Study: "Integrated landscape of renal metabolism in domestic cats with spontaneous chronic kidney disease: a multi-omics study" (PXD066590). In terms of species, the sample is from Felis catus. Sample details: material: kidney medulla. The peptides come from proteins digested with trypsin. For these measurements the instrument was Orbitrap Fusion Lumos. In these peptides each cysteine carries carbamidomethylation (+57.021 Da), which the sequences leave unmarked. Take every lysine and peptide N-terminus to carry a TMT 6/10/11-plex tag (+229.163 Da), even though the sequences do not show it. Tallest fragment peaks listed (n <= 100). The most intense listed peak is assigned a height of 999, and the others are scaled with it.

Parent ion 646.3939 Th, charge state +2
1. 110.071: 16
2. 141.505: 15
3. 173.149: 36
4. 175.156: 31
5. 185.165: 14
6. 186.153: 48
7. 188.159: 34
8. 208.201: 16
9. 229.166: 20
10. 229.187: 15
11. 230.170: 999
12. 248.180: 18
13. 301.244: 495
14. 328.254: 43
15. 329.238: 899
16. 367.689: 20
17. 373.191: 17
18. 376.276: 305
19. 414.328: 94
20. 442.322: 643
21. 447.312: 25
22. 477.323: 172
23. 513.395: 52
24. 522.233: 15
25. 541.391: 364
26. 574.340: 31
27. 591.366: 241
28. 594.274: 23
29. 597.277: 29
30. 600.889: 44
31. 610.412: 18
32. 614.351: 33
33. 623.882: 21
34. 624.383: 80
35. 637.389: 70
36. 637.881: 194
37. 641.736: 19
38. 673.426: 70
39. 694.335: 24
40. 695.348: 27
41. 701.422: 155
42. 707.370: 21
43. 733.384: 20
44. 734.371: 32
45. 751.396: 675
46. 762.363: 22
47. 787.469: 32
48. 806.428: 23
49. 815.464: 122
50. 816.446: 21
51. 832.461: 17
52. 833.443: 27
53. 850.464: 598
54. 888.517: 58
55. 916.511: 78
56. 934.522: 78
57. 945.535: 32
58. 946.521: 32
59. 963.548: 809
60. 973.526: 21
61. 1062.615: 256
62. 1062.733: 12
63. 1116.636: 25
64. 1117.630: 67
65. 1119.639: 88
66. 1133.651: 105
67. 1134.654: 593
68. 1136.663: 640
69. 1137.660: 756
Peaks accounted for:
376.276: y(1)
477.323: y(2)
591.366: y(3)
751.396: y(4)
850.464: y(5)
963.548: y(6)
329.238: b(1)
442.322: b(2)
541.391: b(3)
701.422: b(4)
815.464: b(5)
916.511: b(6)
574.340: y(3)-NH3
733.384: y(4)-H2O
734.371: y(4)-NH3
367.689: y(4)-NH3^2
832.461: y(5)-H2O
833.443: y(5)-NH3
945.535: y(6)-H2O
946.521: y(6)-NH3
301.244: a(1)
414.328: a(2)
513.395: a(3)
673.426: a(4)
787.469: a(5)
888.517: a(6)
637.389: parent-H2O^2
637.881: parent-NH3^2
373.191: internal IVC
230.170: intact tag
Ranking: {"VIVCNTK": "99%"}
Molecular formula: C51[13C]8H104N12[15N]2O15S
Mass error: -0.2 ppm
Intensity explained: 68%
From protein: Galectin (LGALS3, A0ABI7Z349)